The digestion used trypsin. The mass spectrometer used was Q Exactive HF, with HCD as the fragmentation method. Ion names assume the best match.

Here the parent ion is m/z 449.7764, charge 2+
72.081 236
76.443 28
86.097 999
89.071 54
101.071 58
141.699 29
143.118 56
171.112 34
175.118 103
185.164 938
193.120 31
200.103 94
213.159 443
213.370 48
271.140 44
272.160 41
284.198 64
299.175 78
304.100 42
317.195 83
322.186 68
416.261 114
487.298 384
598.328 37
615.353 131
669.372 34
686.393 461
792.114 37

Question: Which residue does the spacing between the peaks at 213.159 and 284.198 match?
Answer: Gap 71.039: alanine (A), residue mass 71.037.

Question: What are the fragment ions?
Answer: imm. V (72.081) | imm. L/I (86.097) | imm. Q (101.071) | int. VA-CO (143.118) | int. VA (171.112) | y1+ (175.118) | a2+ (185.164) | int. AQ (200.103) | b2+ (213.159) | int. AQA (271.140) | b3+ (284.198) | y3+ (317.195) | y4+ (416.261) | y5+ (487.298) | y6-NH3+ (598.328) | y6+ (615.353) | y7-NH3+ (669.372) | y7+ (686.393)

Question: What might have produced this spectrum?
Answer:
1) IVAQAVAAR - 99%

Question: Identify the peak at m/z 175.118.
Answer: You are looking at y1+ at m/z 175.118, which corresponds to the last residue (R), charge 1+.

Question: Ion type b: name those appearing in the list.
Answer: b2 and b3.